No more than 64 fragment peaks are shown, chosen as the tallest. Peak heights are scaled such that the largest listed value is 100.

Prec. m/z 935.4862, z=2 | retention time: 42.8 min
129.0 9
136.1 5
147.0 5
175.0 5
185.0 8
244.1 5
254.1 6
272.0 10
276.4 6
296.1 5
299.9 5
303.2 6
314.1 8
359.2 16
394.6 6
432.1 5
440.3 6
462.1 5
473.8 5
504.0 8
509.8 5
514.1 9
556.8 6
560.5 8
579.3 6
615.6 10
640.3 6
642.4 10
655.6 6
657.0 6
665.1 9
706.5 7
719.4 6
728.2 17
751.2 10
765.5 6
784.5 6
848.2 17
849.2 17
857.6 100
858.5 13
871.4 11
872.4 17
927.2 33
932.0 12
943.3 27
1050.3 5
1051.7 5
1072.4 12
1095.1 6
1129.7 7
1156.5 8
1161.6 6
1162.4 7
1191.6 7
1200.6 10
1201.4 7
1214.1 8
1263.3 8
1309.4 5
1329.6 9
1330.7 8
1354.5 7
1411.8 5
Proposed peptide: GVPSSLEKEANGQVDLAR (prob. 99%)
Modifications: none
Theoretical neutral mass: 1868.9592 Da
Mass error: -0.7 ppm
Explained intensity: 38%
Bonds covered: 10 of 17
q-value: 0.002
Protein match: Dimethylarginine dimethylaminohydrolase 2 L homeolog (ddah2.L, Q66IV9)
Position in protein: 12-29
Species: Xenopus laevis
Residues the ladder does not order: G1-V2, S5-L6, N11-D15, L16-A17
Labelled peaks:
* 175.0 = y1 +R
* 359.2 = y3 +LA
* 872.4 = y8
* 943.3 = y9 +A
* 1072.4 = y10 +E
* 1200.6 = y11 +K
* 1329.6 = y12 +E
* 665.1 = y12^2
* 765.5 = y14^2 +SL
* 857.6 = y16^2 +PS
* 254.1 = b3 +GVP
* 129.0 = a2
* 1201.4 = y11 isotope
* 1330.7 = y12 isotope

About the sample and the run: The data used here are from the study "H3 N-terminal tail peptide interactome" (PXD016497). The material is from Xenopus laevis. Sample conditions: material: egg extract; extract: biotinylated H3.3 N-terminal tail peptide pull-down, streptavidin beads. The proteins were cleaved with trypsin. The instrument was Orbitrap Fusion, and the fragmentation method was HCD. Low-resolution MS/MS; allow 0.5 m/z on fragment masses.